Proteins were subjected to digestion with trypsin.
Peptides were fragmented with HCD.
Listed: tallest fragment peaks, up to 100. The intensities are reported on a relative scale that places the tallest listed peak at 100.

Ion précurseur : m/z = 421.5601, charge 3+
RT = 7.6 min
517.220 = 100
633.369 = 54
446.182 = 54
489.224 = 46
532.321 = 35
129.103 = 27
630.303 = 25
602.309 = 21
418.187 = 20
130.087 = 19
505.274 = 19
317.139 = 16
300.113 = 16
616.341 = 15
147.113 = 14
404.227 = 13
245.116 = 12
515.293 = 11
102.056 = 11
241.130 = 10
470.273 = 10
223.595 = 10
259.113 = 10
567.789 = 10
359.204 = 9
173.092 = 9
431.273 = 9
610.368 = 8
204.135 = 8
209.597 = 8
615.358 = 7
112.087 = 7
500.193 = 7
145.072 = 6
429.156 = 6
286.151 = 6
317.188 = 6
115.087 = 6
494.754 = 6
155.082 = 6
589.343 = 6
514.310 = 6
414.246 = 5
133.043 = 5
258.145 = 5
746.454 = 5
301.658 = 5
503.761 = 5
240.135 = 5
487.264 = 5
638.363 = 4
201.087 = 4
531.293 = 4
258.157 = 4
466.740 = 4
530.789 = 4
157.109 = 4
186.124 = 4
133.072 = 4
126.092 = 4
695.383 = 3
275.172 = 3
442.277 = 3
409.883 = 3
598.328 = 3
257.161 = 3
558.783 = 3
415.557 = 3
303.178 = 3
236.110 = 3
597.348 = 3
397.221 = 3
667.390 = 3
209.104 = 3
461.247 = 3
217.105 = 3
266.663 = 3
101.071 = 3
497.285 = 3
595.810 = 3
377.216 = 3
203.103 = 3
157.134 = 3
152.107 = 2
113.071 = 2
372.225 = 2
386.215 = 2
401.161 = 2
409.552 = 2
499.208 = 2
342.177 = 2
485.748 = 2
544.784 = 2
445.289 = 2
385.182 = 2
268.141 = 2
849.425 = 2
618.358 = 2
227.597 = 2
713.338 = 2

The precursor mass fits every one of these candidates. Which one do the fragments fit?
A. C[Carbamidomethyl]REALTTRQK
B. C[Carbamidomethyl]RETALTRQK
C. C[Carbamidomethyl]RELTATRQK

A fits best. Compare the matched b and y ions: 16 for A, 10 for B and 10 for C.

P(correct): 0.99
Marked peaks:
  517.220 b4
  633.369 y5
  446.182 b3
  489.224 a4
  532.321 y4
  129.103 y1-H2O
  630.303 b5
  602.309 a5
  418.187 a3
  130.087 y1-NH3
  317.139 b2
  300.113 b2-NH3
  616.341 y5-NH3
  147.113 y1
  515.293 y4-NH3
  102.056 Imm-E
  470.273 int. REAL
  223.595 b3++
  259.113 b4++
  359.204 int. TTR
  173.092 int. EA-CO
  431.273 y3
  615.358 y5-H2O
  112.087 Imm-R-NH3
  500.193 b4-NH3
  429.156 b3-NH3
  286.151 int. RE
  317.188 y5++
  494.754 b8++
  514.310 y4-H2O
  414.246 y3-NH3
  133.043 a1
  258.145 y2-NH3
  746.454 y6
  487.264 int. TTRQ
  201.087 int. EA
  258.157 int. TR
  275.172 y2
  257.161 y2-H2O
  558.783 b9++
  415.557 precursor-H2O+++
  266.663 y4++
  101.071 Imm-Q
  203.103 int. TT
  386.215 int. TRQ
  499.208 b4-H2O
  485.748 b8-H2O++
  268.141 int. RE-H2O
  713.338 b6-H2O